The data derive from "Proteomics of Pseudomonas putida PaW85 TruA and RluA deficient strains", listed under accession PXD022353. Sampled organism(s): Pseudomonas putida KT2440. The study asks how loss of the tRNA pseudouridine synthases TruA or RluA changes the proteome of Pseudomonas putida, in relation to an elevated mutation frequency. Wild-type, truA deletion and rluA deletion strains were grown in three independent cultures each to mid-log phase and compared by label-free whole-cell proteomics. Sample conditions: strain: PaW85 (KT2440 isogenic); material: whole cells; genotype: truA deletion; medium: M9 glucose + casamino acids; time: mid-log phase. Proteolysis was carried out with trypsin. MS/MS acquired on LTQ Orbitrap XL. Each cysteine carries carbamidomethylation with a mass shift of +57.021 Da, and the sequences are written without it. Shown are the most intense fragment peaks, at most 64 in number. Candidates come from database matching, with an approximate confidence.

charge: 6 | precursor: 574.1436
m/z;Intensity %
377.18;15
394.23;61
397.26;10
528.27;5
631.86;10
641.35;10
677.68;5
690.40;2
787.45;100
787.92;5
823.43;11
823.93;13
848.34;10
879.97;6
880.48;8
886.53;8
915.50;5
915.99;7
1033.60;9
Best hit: ATGMKDEDFKKPIIAIANSFTQFVPGHVHLK
Reliability: good
Modified residues: none
Molecular formula: C158H247N41O43S
Mass error: +1.7 ppm
Intensity explained: 98%
Backbone bonds with an ion: 12 of 30
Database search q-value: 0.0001
From protein: Dihydroxy-acid dehydratase (ilvD, Q88CQ2)
Protein's organism: Pseudomonas putida
Fragment ions: internal FTQ = 377.18, y7++ = 394.23, y3 = 397.26, internal PGHVH = 528.27, y11++ = 631.86, internal PGHVHL = 641.35, b19+++ = 677.68, y6 = 690.40, y7 = 787.45, b14++ = 787.92, b15++ = 823.43, b15++ isotope = 823.93, b8 = 848.34, b16++ = 879.97, b16++ isotope = 880.48, y8 = 886.53, b17++ = 915.50, y9 = 1033.60